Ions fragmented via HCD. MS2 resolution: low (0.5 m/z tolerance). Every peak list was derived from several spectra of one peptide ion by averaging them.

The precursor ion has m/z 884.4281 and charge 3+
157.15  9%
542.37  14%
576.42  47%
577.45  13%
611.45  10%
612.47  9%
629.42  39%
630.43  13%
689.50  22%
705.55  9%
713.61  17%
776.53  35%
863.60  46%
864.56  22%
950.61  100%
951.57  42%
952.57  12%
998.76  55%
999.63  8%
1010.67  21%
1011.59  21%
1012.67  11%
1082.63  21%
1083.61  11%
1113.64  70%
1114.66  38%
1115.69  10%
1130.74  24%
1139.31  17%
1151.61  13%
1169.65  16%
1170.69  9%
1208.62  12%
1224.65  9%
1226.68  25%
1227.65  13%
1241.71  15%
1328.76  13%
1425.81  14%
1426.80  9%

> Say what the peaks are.
576.42 is y6+, 689.50 is y7+ +L, 776.53 is y8+ +S, 863.60 is y9+ +S, 950.61 is y10+ +S, 1113.64 is y11+ +Y, 1241.71 is y12+ +Q, 1328.76 is y13+ +S, 1425.81 is y14+ +P, 713.61 is y14++, 542.37 is b5+, 629.42 is b6+ +S, 1082.63 is b11+, 1169.65 is b12+ +S, 1226.68 is b13+ +G, 157.15 is y1-H2O+, 1224.65 is y12-NH3+, 611.45 is b6-H2O+, 1151.61 is b12-H2O+, 1208.62 is b13-H2O+, 577.45 is y6+ isotope, 630.43 is b6+ isotope, 951.57 is y10+ isotope, 1083.61 is b11+ isotope, 1114.66 is y11+ isotope, 1170.69 is b12+ isotope, 1227.65 is b13+ isotope, 1426.80 is y14+ isotope

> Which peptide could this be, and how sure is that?
#1 GSLFHSPGVEASGPSQYSSSLSSGLGR - secure

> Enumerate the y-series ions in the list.
y6, y7, y8, y9, y10, y11, y12, y13 and y14.

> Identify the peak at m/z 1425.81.
The peak at m/z 1425.81 is assigned to y14+, which represents the last 14 residues (PSQYSSSLSSGLGR), charge 1+.

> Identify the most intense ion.
The signal at m/z 950.61 corresponds to y10+, namely the last 10 residues (SSSLSSGLGR), charge 1+.

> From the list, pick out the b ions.
b5, b6, b11, b12 and b13.